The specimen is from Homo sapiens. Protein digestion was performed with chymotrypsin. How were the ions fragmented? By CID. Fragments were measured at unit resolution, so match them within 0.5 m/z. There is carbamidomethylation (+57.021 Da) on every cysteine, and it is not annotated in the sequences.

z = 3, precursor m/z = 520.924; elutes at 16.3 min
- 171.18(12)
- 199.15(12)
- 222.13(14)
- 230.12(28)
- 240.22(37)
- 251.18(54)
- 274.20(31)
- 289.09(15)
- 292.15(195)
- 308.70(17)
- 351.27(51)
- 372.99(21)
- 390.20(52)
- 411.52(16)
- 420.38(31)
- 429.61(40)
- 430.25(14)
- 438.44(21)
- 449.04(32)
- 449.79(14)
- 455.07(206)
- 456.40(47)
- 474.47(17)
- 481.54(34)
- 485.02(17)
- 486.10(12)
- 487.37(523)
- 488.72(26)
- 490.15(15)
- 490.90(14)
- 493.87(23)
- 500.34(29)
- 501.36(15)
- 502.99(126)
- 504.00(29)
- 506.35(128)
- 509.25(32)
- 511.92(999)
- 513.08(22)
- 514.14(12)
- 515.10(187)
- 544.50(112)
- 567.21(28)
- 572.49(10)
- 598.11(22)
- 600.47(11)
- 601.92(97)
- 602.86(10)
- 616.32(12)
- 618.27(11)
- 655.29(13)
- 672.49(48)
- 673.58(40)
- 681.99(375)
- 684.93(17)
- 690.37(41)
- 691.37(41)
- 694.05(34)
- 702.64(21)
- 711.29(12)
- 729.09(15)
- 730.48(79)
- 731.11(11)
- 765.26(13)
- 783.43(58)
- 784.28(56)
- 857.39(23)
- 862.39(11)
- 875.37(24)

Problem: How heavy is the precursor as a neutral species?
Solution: Computed: 1559.750 Da. Method: (m/z − 1.00728) × 3.

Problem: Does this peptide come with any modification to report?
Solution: Modifications to report: none.

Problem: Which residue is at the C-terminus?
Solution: Arginine, written R.

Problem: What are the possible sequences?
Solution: TPCDTQNKDAVRR
Match probability: 99%
Close rivals: none close

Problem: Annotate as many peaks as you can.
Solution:
y6²⁺	372.99
y11³⁺	455.07
y12³⁺	487.37
y8²⁺	493.87
prec-H2O³⁺	515.10
y9²⁺	544.50
y10²⁺	601.92
y11²⁺	681.99
b12²⁺	694.05
y12²⁺	730.48

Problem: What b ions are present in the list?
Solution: b12.